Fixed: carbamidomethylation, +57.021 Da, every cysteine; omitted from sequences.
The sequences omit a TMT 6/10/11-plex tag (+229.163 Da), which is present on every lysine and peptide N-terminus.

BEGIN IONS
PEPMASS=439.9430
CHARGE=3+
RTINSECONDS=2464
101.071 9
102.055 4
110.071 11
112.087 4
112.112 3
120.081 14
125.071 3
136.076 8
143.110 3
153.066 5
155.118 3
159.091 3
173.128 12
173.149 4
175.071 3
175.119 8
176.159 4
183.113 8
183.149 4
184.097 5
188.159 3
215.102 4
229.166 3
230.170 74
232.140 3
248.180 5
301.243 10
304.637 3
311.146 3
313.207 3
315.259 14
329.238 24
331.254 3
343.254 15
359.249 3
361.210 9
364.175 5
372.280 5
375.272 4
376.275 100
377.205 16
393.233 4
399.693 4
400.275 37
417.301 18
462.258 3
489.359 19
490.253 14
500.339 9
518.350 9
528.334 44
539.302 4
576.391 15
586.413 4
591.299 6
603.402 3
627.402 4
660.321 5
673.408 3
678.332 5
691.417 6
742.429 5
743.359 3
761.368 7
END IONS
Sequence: VAQVDSLK
Reliability: 0.99
Competing matches: none found
Mods: only the fixed ones
Precursor mass error: +0.2 ppm
Intensity explained: 56%
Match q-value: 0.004
Observed mass: 1316.807 Da
Residues the ladder does not order: none
Ions assigned:
376.275,y1
230.170,cleaved tag
528.334,b3
400.275,b2
329.238,b1
489.359,y2
576.391,y3
301.243,a1
101.071,immonium Q
500.339,a3
691.417,y4
742.429,b5
372.280,a2
627.402,b4
215.102,int(VD)
673.408,y4-18
359.249,y1-17

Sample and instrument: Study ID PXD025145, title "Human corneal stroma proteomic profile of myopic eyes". The sample material stems from Homo sapiens. Proteins were cut into peptides with trypsin. Instrument: Q Exactive (fragmentation by HCD).